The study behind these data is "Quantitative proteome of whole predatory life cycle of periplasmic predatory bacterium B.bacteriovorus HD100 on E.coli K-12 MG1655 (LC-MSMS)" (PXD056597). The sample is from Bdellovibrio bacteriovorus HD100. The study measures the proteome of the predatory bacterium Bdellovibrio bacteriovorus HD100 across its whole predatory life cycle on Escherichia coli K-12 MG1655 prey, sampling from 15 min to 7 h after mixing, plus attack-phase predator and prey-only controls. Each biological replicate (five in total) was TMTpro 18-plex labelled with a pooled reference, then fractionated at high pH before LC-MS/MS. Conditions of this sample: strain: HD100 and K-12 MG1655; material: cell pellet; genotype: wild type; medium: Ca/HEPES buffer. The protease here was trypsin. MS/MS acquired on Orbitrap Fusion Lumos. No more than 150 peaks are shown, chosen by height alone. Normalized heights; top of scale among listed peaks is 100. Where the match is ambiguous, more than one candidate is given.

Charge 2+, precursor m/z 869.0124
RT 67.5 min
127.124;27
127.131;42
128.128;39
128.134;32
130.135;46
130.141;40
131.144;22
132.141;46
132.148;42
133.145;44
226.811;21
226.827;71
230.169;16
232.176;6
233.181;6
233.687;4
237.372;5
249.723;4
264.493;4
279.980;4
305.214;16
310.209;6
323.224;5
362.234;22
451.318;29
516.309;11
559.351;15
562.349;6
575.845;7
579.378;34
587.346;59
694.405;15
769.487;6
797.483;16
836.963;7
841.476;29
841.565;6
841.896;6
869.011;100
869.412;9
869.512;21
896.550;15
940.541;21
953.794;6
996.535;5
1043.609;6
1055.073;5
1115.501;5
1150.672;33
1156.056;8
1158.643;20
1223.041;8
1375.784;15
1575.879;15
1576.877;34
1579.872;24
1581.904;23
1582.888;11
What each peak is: 451.32 (y1 +K(tmtpro)), 579.38 (y2 +Q), 694.41 (y3 +D), 841.48 (y4 +F), 940.54 (y5 +V), 1150.67 (y7 +PI), 575.85 (y7++), 1375.78 (y10 +PGA), 362.23 (b1 +(tmtpro)-G), 516.31 (b3 +PG), 587.35 (b4 +A), 797.48 (b6 +PI), 896.55 (b7 +V), 1043.61 (b8 +F), 1158.64 (b9 +D), 562.35 (y2-NH3), 559.35 (a4), 769.49 (a6), 869.01 (p++), 310.21 (int PIV), 305.21 (intact tag), 127.12 (reporter), 127.13 (reporter), 128.13 (reporter), 128.13 (reporter), 130.14 (reporter), 130.14 (reporter), 131.14 (reporter), 132.14 (reporter), 132.15 (reporter), 133.15 (reporter), 869.51 (p++ 13C)
Peptide candidates:
- (tmtpro)-GPGAPIVFDQK(tmtpro) [99%]
Molecular formula: C68[13C]14H131N15[15N]4O21; Precursor mass error: -0.9 ppm; Share of listed intensity explained: 74%; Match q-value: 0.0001; Protein match: ABC-type nitrate transporter, ATP-binding protein (nrtC, Q6MLI7); Residues: 226-236; Organism: Bdellovibrio bacteriovorus; Residues the ladder does not order: P2-G3, P5-I6